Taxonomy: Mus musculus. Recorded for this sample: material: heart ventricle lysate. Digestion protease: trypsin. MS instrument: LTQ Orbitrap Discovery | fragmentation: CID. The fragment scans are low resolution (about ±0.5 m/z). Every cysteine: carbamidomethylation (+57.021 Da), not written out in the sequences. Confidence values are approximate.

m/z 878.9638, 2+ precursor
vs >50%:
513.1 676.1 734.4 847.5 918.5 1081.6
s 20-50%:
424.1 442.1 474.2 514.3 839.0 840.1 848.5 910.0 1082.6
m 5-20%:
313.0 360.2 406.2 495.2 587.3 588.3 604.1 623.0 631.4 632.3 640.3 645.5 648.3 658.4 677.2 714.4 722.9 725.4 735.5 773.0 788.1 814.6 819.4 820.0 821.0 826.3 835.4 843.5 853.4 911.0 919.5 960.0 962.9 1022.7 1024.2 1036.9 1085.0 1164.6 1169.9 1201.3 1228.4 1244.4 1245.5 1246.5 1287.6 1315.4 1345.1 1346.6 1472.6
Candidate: [Gln->pyro-Glu]-QTTQAYYAIFLNKGR [0.99]
Modifications: cyclisation to pyroglutamate on the N-terminus
Elemental formula: C81H121N21O23
Calculated monoisotopic mass: 1755.8944 Da
Precursor mass error: +10.6 ppm
Backbone bonds with an ion: 10 of 14
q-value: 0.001
Protein's organism: Mus musculus
Measured neutral mass: 1755.913 Da
Peaks accounted for: 360.2 (y3); 424.1 (b4-H2O); 442.1 (b4); 474.2 (y4); 495.2 (b5-H2O); 513.1 (b5); 514.3 (b5 13C); 587.3 (y5); 623.0 (y10^2); 648.3 (a6); 658.4 (y11^2); 676.1 (b6); 677.2 (b6 13C); 734.4 (y6); 735.5 (y6 13C); 773.0 (y13^2); 839.0 (b7); 847.5 (y7); 848.5 (y7 13C); 910.0 (b8); 911.0 (b8 13C); 918.5 (y8); 919.5 (y8 13C); 1081.6 (y9); 1082.6 (y9 13C); 1244.4 (y10); 1245.5 (y10 13C)